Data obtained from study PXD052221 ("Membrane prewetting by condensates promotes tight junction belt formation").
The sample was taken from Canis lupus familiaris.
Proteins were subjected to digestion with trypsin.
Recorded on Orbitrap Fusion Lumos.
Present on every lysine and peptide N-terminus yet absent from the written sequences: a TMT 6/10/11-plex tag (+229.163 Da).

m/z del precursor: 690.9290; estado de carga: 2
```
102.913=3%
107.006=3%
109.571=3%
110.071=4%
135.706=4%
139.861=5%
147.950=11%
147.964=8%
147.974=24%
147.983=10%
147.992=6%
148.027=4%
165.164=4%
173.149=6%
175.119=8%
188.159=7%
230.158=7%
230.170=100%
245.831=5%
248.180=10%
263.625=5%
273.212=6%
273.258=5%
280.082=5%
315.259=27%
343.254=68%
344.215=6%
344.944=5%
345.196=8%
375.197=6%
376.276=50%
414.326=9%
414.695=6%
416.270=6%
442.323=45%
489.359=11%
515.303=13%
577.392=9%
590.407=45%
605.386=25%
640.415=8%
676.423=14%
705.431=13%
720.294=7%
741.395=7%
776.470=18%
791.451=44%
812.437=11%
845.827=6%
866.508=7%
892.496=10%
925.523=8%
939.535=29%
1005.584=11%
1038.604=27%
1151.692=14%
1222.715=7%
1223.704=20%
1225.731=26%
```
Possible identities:
1. LVYADTIK - 0.99
PTMs: only the fixed ones
Chemical formula: C59[13C]8H111N11[15N]2O17
Monoisotopic mass: 1379.8430 Da
Intensity explained: 64%
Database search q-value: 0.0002
Protein: Acyl-coenzyme A thioesterase 11 (ACOT11, A0A8C0M745)
Location: 186-193
Order not shown by the fragments: none
Assignments:
```
102.913=3% unknown
107.006=3% unknown
109.571=3% unknown
110.071=4% unknown
135.706=4% unknown
139.861=5% unknown
147.950=11% unknown
147.964=8% unknown
147.974=24% unknown
147.983=10% unknown
147.992=6% unknown
148.027=4% unknown
165.164=4% unknown
173.149=6% unknown
175.119=8% unknown
188.159=7% unknown
230.158=7% unknown
230.170=100% whole tag
245.831=5% unknown
248.180=10% unknown
263.625=5% unknown
273.212=6% unknown
273.258=5% unknown
280.082=5% unknown
315.259=27% a1
343.254=68% b1
344.215=6% y4-H2O²⁺
344.944=5% unknown
345.196=8% unknown
375.197=6% unknown
376.276=50% y1
414.326=9% a2
414.695=6% unknown
416.270=6% unknown
442.323=45% b2
489.359=11% y2
515.303=13% unknown
577.392=9% a3
590.407=45% y3
605.386=25% b3
640.415=8% unknown
676.423=14% b4
705.431=13% y4
720.294=7% unknown
741.395=7% unknown
776.470=18% y5
791.451=44% b5
812.437=11% unknown
845.827=6% unknown
866.508=7% unknown
892.496=10% b6
925.523=8% unknown
939.535=29% y6
1005.584=11% b7
1038.604=27% y7
1151.692=14% unknown
1222.715=7% unknown
1223.704=20% unknown
1225.731=26% unknown
```